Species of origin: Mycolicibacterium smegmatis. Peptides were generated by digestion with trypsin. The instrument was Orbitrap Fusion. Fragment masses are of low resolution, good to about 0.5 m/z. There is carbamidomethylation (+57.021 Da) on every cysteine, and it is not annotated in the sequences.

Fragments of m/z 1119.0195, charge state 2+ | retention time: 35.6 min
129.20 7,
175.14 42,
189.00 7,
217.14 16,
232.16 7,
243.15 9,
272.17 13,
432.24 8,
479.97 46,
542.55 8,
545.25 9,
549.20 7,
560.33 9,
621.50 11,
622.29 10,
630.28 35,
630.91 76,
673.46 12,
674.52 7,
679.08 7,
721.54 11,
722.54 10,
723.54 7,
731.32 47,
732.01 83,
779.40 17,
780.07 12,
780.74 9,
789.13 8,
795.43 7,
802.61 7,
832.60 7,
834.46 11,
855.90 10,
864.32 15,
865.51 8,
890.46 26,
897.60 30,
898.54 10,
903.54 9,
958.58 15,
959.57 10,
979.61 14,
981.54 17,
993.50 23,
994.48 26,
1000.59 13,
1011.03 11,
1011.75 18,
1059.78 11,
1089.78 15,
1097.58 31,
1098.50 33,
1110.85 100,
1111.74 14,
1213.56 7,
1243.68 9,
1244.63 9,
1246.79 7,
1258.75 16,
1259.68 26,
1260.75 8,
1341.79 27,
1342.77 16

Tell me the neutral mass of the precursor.
It comes to 2236.024 Da, via (m/z − 1.00728) × 2.

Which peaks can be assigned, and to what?
175.14 -> y1, 189.00 -> a2, 217.14 -> b2, 432.24 -> y3, 545.25 -> y4, 560.33 -> b5, 621.50 -> y9-H2O^2+, 630.28 -> y9^2+, 673.46 -> y5, 674.52 -> y5 M+1, 679.08 -> y10-H2O^2+, 731.32 -> y11^2+, 780.07 -> y12-H2O^2+, 789.13 -> y12^2+, 802.61 -> y6, 903.54 -> b15^2+, 958.58 -> y7, 959.57 -> y7 M+1, 1011.03 -> y16^2+, 1110.85 -> p-NH3^2+, 1259.68 -> y9, 1260.75 -> y9 M+1

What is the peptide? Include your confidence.
SEIETTDSDWDREKLQER
Reliability: secure, 99%